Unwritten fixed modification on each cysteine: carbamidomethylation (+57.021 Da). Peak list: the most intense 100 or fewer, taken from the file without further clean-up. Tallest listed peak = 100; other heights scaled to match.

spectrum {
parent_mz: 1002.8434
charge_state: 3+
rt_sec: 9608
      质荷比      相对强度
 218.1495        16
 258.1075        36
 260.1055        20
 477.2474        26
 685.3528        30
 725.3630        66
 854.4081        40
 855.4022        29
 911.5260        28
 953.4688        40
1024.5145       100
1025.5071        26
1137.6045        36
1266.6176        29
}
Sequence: IKEEQGLIAEAADLMQEIAVETFGAMAK (0.90)
Chemical formula: C131H216N32O44S2
Calculated mass: 3005.5090 Da
Intensity explained: 84%
Backbone bonds with an ion: 9 of 27
Measured neutral mass: 3005.508 Da
Residues the ladder does not order: I1-G6, A9-E17, T22-F23, G24-M26, A27-K28
Matched peaks:
1024.5145: y10
725.3630: y7
854.4081: y8
953.4688: y9
258.1075: int EQ
1137.6045: y11
685.3528: b6
911.5260: b8
477.2474: y5
260.1055: int MQ
218.1495: y2

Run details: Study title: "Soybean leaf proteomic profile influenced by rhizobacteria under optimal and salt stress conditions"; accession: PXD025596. organism=Glycine max. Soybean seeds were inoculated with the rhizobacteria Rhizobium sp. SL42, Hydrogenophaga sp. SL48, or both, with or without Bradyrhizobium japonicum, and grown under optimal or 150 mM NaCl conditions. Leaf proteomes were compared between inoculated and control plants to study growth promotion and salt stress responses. Enzyme used for proteolysis: trypsin. Which instrument? Q Exactive HF.